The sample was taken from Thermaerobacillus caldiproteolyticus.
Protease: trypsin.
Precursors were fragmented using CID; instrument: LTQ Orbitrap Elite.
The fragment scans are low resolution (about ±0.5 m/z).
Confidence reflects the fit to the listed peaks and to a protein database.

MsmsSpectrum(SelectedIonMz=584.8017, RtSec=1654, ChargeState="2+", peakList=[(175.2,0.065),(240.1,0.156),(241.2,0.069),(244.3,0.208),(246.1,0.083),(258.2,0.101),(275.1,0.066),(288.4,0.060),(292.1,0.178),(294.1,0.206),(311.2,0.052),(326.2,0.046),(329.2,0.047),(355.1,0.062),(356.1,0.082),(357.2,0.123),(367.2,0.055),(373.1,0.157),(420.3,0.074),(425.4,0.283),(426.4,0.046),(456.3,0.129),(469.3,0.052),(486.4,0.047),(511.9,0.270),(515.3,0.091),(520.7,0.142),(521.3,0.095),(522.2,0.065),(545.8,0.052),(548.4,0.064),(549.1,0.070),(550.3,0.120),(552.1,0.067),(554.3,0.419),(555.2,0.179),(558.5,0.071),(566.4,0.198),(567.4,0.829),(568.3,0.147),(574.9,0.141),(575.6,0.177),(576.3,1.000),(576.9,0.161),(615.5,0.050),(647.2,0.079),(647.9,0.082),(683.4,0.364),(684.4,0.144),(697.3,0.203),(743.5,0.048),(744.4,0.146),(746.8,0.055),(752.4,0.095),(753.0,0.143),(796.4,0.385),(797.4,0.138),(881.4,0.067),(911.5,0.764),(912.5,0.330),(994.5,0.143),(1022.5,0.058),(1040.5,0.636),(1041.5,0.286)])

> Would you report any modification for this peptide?
No, none.

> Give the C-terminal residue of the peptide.
R, that is, arginine.

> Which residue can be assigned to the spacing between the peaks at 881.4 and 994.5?
A difference of 113.1 is observed; it matches leucine or isoleucine (L/I), residue mass 113.1.

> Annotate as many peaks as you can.
y1 (175.2), y2 (288.4), y3 (425.4), y4 (554.3), y5 (683.4), y6 (796.4), y7 (911.5), y7++ (456.3), y8 (1040.5), y8++ (520.7), b2 (258.2), b3 (373.1), b4 (486.4), b6 (744.4), b7 (881.4), b8 (994.5), y8-H2O (1022.5), y8-H2O++ (511.9), b2-H2O (240.1), b3-H2O (355.1), b3-NH3 (356.1), b4-NH3 (469.3), y3 isotope (426.4), y4 isotope (555.2), y5 isotope (684.4), y6 isotope (797.4), y7 isotope (912.5), y8 isotope (1041.5)

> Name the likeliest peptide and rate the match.
1. KEDLEEHLR, secure

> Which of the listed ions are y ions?
y1, y2, y3, y4, y5, y6, y7 and y8.

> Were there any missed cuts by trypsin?
1 (after K1).

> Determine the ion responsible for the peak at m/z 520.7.
For m/z 520.7, the assignment is y8++: the last 8 residues (EDLEEHLR), charge 2+.